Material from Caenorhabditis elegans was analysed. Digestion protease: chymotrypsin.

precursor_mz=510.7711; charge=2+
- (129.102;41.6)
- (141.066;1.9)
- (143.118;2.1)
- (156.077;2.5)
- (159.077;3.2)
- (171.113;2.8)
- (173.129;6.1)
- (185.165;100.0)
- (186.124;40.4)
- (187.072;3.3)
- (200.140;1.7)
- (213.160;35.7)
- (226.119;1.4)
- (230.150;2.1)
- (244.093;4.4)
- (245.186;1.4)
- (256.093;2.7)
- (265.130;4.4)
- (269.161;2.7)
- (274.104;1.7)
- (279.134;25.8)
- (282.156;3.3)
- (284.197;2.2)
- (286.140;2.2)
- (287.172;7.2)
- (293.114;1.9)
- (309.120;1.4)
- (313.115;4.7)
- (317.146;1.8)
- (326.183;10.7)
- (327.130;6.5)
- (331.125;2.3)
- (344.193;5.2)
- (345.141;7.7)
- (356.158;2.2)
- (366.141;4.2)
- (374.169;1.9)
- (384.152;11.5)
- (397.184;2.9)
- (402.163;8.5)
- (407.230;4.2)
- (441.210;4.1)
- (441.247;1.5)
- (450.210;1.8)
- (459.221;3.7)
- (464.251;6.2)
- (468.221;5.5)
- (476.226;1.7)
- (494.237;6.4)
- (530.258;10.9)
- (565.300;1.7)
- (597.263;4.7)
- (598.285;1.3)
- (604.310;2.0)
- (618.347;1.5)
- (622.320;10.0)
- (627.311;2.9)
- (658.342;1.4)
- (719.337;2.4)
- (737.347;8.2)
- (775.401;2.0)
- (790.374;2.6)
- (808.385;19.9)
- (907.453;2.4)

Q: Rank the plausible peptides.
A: LVADGTGKPY, 99%

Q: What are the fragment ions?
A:
m/z 141.066: internal GT-H2O
m/z 143.118: internal VA-CO
m/z 159.077: internal GT
m/z 171.113: internal VA
m/z 185.165: a2
m/z 186.124: internal GK
m/z 187.072: internal AD
m/z 213.160: b2
m/z 244.093: internal ADG
m/z 256.093: internal DGT-H2O
m/z 269.161: internal TGK-H2O
m/z 274.104: internal DGT
m/z 279.134: y2
m/z 284.197: b3
m/z 286.140: internal VAD
m/z 287.172: internal TGK
m/z 331.125: internal DGTG
m/z 344.193: internal GTGK
m/z 345.141: internal ADGT
m/z 407.230: y3
m/z 464.251: y4
m/z 565.300: y5
m/z 604.310: y6-H2O
m/z 622.320: y6
m/z 719.337: y7-H2O
m/z 737.347: y7
m/z 790.374: y8-H2O
m/z 808.385: y8
m/z 907.453: y9

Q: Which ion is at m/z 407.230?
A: The ion y3 gives the peak at m/z 407.230; it corresponds to the last 3 residues (KPY), charge 1+.

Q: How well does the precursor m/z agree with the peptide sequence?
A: Theoretical m/z 510.7717; mass error -1.1 ppm.

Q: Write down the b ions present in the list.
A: b2 and b3.